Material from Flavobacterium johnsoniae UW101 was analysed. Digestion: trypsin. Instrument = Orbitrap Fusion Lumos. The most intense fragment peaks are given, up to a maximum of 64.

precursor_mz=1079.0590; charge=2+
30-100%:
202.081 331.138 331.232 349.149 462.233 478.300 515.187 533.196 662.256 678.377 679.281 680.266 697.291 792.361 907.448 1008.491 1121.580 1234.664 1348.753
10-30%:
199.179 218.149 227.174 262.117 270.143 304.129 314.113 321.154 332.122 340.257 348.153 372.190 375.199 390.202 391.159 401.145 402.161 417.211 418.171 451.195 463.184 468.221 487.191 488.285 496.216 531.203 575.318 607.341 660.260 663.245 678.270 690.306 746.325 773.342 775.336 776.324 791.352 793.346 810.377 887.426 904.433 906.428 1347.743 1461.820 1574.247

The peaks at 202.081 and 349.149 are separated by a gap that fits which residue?
Gap 147.068: phenylalanine (F), residue mass 147.068.

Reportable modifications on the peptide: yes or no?
No, none.

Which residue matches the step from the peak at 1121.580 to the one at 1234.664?
The observed gap, 113.084, agrees with the residue mass of leucine or isoleucine (L/I), 113.084.

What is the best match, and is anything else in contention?
SNFSNFIIILTGGDAEFLAK (99%)

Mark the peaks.
199.179 internal-II-CO, 202.081 b2, 218.149 y2, 227.174 internal-II, 262.117 internal-NF, 321.154 a3, 331.138 b3-H2O, 331.232 y3, 332.122 b3-NH3, 340.257 internal-III, 348.153 internal-AEF, 349.149 b3, 372.190 internal-EFL-H2O, 375.199 internal-NFI, 390.202 internal-EFL, 418.171 b4-H2O, 462.233 internal-SNFI, 478.300 y4, 488.285 internal-NFII, 496.216 internal-FSNF, 533.196 b5-NH3, 607.341 y5, 678.377 y6, 679.281 b6-H2O, 680.266 b6-NH3, 697.291 b6, 792.361 b7-H2O, 793.346 b7-NH3, 810.377 b7, 906.428 b8-NH3, 907.448 y9, 1008.491 y10, 1121.580 y11, 1234.664 y12, 1347.743 y13, 1348.753 y13 isotope

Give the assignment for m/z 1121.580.
m/z 1121.580 corresponds to y11, i.e. the last 11 residues (LTGGDAEFLAK), charge 1+.

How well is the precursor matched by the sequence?
Theory gives m/z 1079.0650; the error is then -5.5 ppm.

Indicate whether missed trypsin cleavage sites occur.
No site was missed.